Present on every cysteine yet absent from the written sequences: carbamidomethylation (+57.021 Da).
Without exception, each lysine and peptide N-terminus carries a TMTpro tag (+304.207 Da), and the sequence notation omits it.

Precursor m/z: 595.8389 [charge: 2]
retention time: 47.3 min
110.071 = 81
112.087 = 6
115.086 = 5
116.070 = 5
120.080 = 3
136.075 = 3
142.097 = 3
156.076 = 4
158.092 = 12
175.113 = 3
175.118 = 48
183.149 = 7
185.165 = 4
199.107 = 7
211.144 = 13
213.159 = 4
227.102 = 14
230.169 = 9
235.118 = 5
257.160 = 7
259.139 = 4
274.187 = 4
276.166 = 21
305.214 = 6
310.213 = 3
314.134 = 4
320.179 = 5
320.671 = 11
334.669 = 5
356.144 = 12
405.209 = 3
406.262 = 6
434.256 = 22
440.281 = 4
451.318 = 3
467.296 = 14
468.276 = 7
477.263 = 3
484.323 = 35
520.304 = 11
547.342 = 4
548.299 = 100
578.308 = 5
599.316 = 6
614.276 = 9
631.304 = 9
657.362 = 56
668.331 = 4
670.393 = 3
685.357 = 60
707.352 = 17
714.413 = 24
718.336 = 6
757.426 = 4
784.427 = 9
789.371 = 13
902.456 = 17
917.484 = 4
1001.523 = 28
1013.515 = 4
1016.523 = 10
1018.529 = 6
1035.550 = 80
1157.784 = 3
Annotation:
mz,ion
175.118,y1 +R
274.187,y2 +V
484.323,y4 +PL
714.413,y6 +TE
477.263,b2 +GD
578.308,b3 +T
707.352,b4 +E
917.484,b6 +PL
158.092,y1-NH3
257.160,y2-NH3
467.296,y4-NH3
112.087,imm(R-NH3)
305.214,whole tag
Top hit: GDTEPLVR - 95%
Modified residues: only the fixed ones; Chemical formula: C45[13C]7H88N12[15N]2O17; Calculated monoisotopic mass: 1189.6627 Da; Bonds covered: 5 of 7; Order not fixed by the main ion series: G1-D2, P5-L6

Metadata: The biological material was derived from Mus musculus. Sample conditions: material: chondrocytes; extract: total protein (unenriched); fraction: 02. Digestion enzyme: trypsin. The instrument in this experiment was Orbitrap Fusion Lumos.